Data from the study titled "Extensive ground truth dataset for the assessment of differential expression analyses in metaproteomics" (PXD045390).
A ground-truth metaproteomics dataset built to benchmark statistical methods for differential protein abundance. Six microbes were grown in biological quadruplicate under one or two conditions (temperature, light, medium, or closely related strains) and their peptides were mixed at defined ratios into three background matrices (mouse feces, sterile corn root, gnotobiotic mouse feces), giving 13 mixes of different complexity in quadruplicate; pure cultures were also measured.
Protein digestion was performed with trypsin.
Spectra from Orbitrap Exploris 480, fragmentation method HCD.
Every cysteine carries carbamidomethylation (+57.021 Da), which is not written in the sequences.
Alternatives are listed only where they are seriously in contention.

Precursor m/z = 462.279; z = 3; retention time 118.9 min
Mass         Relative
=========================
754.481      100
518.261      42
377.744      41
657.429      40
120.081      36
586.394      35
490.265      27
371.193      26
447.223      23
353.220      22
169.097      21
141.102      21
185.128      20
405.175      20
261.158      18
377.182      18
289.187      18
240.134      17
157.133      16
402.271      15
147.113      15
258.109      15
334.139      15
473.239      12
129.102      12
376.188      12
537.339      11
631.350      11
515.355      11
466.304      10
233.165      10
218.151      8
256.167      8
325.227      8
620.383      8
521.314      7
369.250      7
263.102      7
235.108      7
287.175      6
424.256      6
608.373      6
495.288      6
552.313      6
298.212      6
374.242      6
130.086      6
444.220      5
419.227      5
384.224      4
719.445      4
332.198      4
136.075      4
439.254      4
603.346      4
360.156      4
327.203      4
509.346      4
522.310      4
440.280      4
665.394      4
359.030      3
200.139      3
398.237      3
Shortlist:
  LAADFIPAALIAAK (confidence 99%)
Mods: none | Formula: C66H109N15O17 | Theoretical neutral mass: 1383.8126 Da | Cleavages seen: 12 of 13 | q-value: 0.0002 | Residues whose order the peaks leave open: L1-A2
Fragment ions: y1 147.113, y2 218.151, y3 289.187, y4 402.271, y5 515.355, y6 586.394, y7 657.429, y8 754.481, y8++ 377.744, b2 185.128, b3 256.167, b4 371.193, b5 518.261, b6 631.350, y1-H2O 129.102, y1-NH3 130.086, y2-H2O 200.139, a2 157.133, a5 490.265, a6 603.346, int. PA-CO 141.102, int. PA 169.097, int. DF-CO 235.108, int. PAA 240.134, int. AAD 258.109, int. DF 263.102, int. ALI 298.212, int. ADF 334.139, int. IPAA 353.220, int. AALI 369.250, int. DFI 376.188, int. AADF 405.175, int. ADFI 447.223, int. PAALI 466.304, int. DFIP 473.239, int. PAALIA 537.339, imm. F 120.081
Probable co-eluting peptide: QVGVPAIVVFLNK [z=3] - y2 261.158, y3 374.242, b4 384.224, b6 552.313, b7 665.394, y6 719.445